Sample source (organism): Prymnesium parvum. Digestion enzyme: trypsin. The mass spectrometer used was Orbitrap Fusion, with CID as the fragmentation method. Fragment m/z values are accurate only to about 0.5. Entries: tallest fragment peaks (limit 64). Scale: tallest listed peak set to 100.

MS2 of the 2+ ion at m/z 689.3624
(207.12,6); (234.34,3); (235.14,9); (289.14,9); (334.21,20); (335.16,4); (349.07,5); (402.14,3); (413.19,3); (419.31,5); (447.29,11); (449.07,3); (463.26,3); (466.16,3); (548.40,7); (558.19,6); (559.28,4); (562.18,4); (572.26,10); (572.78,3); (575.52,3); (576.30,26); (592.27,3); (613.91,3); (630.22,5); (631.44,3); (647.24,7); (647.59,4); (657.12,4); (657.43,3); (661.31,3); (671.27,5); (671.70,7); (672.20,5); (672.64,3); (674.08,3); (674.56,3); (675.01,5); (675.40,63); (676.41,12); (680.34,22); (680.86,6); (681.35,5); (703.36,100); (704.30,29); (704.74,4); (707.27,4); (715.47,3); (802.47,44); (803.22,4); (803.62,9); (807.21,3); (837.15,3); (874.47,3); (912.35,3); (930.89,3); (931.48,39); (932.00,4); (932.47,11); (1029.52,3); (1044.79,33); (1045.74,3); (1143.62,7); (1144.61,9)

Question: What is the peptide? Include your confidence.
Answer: YAVLEVPGTVDSK
Match probability: 0.99

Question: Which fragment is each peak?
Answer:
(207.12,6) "a2"; (234.34,3) "?"; (235.14,9) "b2"; (289.14,9) "?"; (334.21,20) "b3"; (335.16,4) "?"; (349.07,5) "y3"; (402.14,3) "?"; (413.19,3) "?"; (419.31,5) "a4"; (447.29,11) "b4"; (449.07,3) "?"; (463.26,3) "?"; (466.16,3) "?"; (548.40,7) "a5"; (558.19,6) "?"; (559.28,4) "?"; (562.18,4) "?"; (572.26,10) "y11(2+)"; (572.78,3) "?"; (575.52,3) "?"; (576.30,26) "b5"; (592.27,3) "?"; (613.91,3) "?"; (630.22,5) "?"; (631.44,3) "?"; (647.24,7) "?"; (647.59,4) "?"; (657.12,4) "?"; (657.43,3) "b6-H2O"; (661.31,3) "?"; (671.27,5) "?"; (671.70,7) "?"; (672.20,5) "?"; (672.64,3) "?"; (674.08,3) "?"; (674.56,3) "?"; (675.01,5) "?"; (675.40,63) "b6"; (676.41,12) "b6+i"; (680.34,22) "p-H2O(2+)"; (680.86,6) "?"; (681.35,5) "?"; (703.36,100) "y7"; (704.30,29) "y7+i"; (704.74,4) "?"; (707.27,4) "?"; (715.47,3) "?"; (802.47,44) "y8"; (803.22,4) "?"; (803.62,9) "?"; (807.21,3) "?"; (837.15,3) "?"; (874.47,3) "?"; (912.35,3) "?"; (930.89,3) "?"; (931.48,39) "y9"; (932.00,4) "?"; (932.47,11) "?"; (1029.52,3) "b10"; (1044.79,33) "y10"; (1045.74,3) "y10+i"; (1143.62,7) "y11"; (1144.61,9) "b11"

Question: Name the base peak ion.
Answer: m/z 703.36 is assigned as y7, that is, the last 7 residues (PGTVDSK), charge 1+.